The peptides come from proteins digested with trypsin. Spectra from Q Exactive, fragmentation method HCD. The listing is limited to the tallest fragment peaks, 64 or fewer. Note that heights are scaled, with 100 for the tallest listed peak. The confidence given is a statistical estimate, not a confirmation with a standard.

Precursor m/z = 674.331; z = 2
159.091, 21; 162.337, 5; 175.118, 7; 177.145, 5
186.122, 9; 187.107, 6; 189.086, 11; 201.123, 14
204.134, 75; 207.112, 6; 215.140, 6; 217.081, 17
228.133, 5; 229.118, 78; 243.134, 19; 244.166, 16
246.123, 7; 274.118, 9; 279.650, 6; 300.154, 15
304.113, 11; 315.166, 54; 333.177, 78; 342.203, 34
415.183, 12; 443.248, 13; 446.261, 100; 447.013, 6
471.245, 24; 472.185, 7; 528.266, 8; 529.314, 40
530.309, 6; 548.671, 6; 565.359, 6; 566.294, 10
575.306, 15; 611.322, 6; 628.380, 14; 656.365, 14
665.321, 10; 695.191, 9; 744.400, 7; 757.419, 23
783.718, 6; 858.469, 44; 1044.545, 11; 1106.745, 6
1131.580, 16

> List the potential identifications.
SESWTEVPERK
Match confidence: 0.99

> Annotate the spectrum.
ion	m/z
W immonium	159.091
a2	189.086
b2	217.081
b3	304.113
b4-H2O	472.185
y4	529.314
y9^2	566.294
y5	628.380
p-H2O^2	665.321
y6	757.419
y7	858.469
y8	1044.545
y9	1131.580

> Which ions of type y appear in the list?
y4, y5, y6, y7, y8 and y9.

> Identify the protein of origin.
SCP2 domain-containing protein (aq_026, O66445), residues 46 to 56.